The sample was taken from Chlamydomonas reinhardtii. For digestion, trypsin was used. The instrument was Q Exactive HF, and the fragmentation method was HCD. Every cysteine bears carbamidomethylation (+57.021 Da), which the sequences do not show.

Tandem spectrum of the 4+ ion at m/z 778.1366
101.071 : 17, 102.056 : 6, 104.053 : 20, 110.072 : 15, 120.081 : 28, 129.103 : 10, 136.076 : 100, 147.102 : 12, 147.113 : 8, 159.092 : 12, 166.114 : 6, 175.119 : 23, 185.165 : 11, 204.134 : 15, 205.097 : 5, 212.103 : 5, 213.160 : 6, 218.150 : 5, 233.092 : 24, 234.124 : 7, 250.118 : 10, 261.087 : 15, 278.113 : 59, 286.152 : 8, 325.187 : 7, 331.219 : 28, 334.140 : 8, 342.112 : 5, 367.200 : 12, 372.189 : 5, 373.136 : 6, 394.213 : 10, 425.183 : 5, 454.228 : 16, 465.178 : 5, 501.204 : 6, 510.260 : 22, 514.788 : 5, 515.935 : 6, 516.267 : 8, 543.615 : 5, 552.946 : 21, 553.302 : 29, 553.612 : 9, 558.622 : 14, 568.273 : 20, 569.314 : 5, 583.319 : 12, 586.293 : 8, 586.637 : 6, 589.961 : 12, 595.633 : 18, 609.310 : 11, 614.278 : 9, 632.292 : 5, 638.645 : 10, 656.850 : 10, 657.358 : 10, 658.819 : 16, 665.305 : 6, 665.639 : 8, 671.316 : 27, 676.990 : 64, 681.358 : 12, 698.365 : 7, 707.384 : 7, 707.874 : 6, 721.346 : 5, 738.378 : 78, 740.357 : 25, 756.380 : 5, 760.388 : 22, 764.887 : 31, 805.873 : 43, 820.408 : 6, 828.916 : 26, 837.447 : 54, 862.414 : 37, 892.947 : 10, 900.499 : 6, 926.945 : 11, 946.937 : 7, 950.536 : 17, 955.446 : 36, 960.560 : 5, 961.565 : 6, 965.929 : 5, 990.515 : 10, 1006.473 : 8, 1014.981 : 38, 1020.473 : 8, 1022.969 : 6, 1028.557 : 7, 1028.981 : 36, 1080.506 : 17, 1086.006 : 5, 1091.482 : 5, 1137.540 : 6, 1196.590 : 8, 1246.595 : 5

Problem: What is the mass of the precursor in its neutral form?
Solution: 3108.517 Da. Working: subtract the proton mass 1.00728 from the m/z, then multiply by 4.

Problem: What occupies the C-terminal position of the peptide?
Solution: Lysine, i.e. K.

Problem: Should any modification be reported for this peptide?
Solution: No reportable modification.

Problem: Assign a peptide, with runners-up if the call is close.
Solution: REPGLPHLQHFTDQQEDMLVGLNSYGK
Confidence: high, 99%

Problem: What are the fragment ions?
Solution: Imm-Y at 136.076 | y7 at 738.378 | b17^3+ at 676.990 | y8 at 837.447 | b17^2+ at 1014.981 | b13^2+ at 764.887 | Imm-F at 120.081 | b14^2+ at 828.916 | b13^3+ at 510.260 | int(PHLQHF) at 760.388 | b14^3+ at 552.946 | y5 at 568.273 | Imm-M at 104.053 | b15^3+ at 595.633 | b18^2+ at 1080.506 | Imm-Q at 101.071 | y9 at 950.536 | y4 at 454.228 | Imm-H at 110.072 | y2 at 204.134 | y3 at 367.200 | b10^2+ at 583.319 | y6 at 681.358 | int(LV-CO) at 185.165 | b16^3+ at 638.645 | b11^2+ at 656.850 | b15^2+ at 892.947 | b7^2+ at 394.213 | y1-H2O at 129.103 | b2 at 286.152 | b17-NH3^2+ at 1006.473 | y1 at 147.113 | y11 at 1196.590 | int(HLQH) at 516.267 | b12-H2O^2+ at 698.365 | b9 at 1028.557 | int(QED) at 373.136 | b8 at 900.499 | Imm-E at 102.056 | int(LV) at 213.160 | b13-NH3^2+ at 756.380 | b4-NH3^2+ at 212.103 | b9^2+ at 514.788 | int(GLNS) at 372.189 | y7-NH3 at 721.346

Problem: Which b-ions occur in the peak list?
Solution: b2, b7, b8, b9, b10, b11, b13, b14, b15, b16, b17 and b18.

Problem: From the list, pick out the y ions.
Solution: y1, y2, y3, y4, y5, y6, y7, y8, y9 and y11.

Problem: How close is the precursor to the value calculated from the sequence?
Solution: Error in ppm: +2.8 (calculated m/z 778.1345).

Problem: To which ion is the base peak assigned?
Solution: Peak m/z 136.076 -> Imm-Y: the immonium ion of tyrosine.